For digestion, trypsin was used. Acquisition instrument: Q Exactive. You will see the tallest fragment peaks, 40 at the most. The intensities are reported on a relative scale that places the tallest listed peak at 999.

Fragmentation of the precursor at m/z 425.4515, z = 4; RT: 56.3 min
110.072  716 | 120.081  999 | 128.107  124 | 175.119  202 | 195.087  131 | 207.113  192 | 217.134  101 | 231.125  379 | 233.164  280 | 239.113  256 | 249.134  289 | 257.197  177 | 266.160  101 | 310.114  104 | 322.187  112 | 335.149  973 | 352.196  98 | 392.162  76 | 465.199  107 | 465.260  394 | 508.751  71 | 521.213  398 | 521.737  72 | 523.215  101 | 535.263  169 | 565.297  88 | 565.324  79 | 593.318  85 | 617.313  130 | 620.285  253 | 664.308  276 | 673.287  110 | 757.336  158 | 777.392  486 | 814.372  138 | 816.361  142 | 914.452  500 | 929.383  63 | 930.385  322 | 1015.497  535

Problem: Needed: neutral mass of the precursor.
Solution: 1697.777 Da, which is the difference m/z − 1.00728 multiplied by 4.

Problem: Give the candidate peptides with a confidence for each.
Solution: KHPFM[+15.9949]IN[+0.9840]GHVADC[+57.0215]R
ID confidence: 0.90
Other candidates: KHP[+15.9949]FMIN[+0.9840]GHVADC[+57.0215]R (0.10)
The doubt is over which residue is modified.

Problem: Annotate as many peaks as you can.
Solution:
175.119 y1
335.149 y2
521.213 y4
620.285 y5
757.336 y6
814.372 y7
929.383 y8
465.199 y8++
521.737 y9++
266.160 b2
249.134 b2-NH3
593.318 b5-CH4SO
195.087 internal GH
310.114 internal N[+0.9840]GH
392.162 internal PFM[+15.9949]
110.072 imm H
120.081 imm F

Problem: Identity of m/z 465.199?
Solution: The ion y8++ accounts for m/z 465.199: the last 8 residues (NGHVADCR), charge 2+.

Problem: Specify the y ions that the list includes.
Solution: y1, y2, y4, y5, y6, y7, y8 and y9.

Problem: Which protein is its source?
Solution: MIP05510p (CG12973, Q9VP43), residues 611 to 624.

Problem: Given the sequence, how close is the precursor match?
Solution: The error is +0.2 ppm, given a calculated m/z of 425.4514.